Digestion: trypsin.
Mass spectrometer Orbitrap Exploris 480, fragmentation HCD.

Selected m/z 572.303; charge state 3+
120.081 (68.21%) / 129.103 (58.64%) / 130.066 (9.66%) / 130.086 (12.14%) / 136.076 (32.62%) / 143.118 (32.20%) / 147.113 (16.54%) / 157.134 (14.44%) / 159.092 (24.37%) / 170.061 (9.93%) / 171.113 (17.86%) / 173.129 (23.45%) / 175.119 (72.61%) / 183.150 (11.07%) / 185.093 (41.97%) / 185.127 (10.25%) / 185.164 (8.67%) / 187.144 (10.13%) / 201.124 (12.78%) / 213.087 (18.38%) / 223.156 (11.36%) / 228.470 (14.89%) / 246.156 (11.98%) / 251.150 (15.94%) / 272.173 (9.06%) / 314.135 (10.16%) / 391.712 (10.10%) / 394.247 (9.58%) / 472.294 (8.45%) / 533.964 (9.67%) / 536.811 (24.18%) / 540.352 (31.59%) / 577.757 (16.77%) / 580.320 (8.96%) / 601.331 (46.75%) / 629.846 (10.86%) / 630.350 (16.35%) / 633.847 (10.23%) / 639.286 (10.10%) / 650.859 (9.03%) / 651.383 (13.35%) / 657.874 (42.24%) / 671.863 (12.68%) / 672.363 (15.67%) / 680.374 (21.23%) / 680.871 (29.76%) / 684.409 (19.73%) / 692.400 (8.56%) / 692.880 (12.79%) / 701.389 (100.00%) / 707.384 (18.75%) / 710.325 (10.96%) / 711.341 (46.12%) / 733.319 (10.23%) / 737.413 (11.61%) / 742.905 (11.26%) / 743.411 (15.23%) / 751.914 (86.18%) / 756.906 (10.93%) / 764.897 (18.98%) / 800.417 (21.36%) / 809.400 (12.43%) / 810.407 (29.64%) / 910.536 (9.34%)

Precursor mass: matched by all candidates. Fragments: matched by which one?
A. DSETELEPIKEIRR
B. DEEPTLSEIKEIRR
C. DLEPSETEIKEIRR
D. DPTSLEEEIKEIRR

D.

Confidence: firm, 99%
Matched peaks: y11(2+) at 701.389; y12(2+) at 751.914; y1 at 175.119; y9(2+) at 601.331; y10(2+) at 657.874; a2 at 185.093; y8(2+) at 536.811; b2 at 213.087; y12-18(2+)+i at 743.411; y11-17(2+) at 692.880; y12-18(2+) at 742.905; b3 at 314.135; y13(3+) at 533.964; y7(2+) at 472.294